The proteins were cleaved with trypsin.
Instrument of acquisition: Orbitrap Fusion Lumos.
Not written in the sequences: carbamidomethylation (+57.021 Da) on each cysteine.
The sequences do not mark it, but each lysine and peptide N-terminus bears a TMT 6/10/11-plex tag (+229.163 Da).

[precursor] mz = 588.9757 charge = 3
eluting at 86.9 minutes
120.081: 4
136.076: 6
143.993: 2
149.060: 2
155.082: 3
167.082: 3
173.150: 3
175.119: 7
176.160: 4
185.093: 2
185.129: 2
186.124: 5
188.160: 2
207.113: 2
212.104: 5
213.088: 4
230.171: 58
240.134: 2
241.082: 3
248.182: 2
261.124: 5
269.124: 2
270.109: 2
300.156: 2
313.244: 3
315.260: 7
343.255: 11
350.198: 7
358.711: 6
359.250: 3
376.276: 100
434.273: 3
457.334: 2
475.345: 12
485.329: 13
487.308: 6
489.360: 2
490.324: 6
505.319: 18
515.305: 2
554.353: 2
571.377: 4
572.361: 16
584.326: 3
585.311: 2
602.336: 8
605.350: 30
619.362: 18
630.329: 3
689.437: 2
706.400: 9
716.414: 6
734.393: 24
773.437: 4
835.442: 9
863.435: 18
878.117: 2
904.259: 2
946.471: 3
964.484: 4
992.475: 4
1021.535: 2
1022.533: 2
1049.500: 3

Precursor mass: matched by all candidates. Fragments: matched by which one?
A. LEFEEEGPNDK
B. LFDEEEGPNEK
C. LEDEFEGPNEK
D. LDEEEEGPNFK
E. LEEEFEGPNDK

It's B: LFDEEEGPNEK.

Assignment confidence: confident, 99%
Peaks accounted for:
120.08 Imm-F
155.08 int(GP)
212.10 int(PN)
230.17 cleaved tag
269.12 int(GPN)
315.26 a1
343.26 b1
350.20 y4-NH3 2+
358.71 y4 2+
359.25 y1-NH3
376.28 y1
487.31 y2-H2O
490.32 b2
505.32 y2
602.34 y3-NH3
605.35 b3
619.36 y3
706.40 a4
716.41 y4
734.39 b4
773.44 y5
835.44 a5
863.44 b5
964.48 a6
992.48 b6
1049.50 b7